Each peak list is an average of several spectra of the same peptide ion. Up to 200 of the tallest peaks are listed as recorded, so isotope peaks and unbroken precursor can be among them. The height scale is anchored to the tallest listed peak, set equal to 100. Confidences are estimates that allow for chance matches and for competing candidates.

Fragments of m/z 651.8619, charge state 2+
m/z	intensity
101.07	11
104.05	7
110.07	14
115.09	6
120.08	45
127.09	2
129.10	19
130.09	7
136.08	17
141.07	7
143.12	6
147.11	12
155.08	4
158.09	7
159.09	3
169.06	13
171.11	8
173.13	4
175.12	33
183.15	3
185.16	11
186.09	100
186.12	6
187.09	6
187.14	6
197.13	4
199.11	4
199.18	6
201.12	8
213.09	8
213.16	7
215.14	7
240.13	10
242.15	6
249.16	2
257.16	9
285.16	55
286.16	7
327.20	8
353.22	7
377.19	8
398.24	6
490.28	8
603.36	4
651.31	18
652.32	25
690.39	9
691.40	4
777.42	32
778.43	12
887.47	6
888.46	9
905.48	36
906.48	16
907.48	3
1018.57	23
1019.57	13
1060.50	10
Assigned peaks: 175.12: y1 +R; 377.19: y2 +W[Oxidation]; 490.28: y3 +L; 603.36: y4 +I; 690.39: y5 +S; 777.42: y6 +S; 905.48: y7 +Q; 1018.57: y8 +L; 186.09: b2 +AN; 285.16: b3 +V; 398.24: b4 +L; 887.47: y7-18; 888.46: y7-17; 169.06: b2-17; 158.09: a2; 257.16: a3; 173.13: internal SI-28; 185.16: internal VL-28; 201.12: internal SI; 213.16: internal VL; 242.15: internal LQ; 327.20: internal NVL; 101.07: imm. Q; 159.09: imm. W; 187.09: b2 isotope; 286.16: b3 isotope; 691.40: y5 isotope; 778.43: y6 isotope; 906.48: y7 isotope; 907.48: y7 2nd isotope; 1019.57: y8 isotope
Shortlist:
1. ANVLQSSILW[Oxidation]R [confident, 99%]
Modified residues: oxidation on W10
Calculated monoisotopic mass: 1301.7092 Da
Source protein: 3-isopropylmalate dehydrogenase (leuB, P30125)
Protein positions: 196-206
Order taken from the database: A1-N2

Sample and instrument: The sample is from Escherichia coli. Acquired with HCD fragmentation.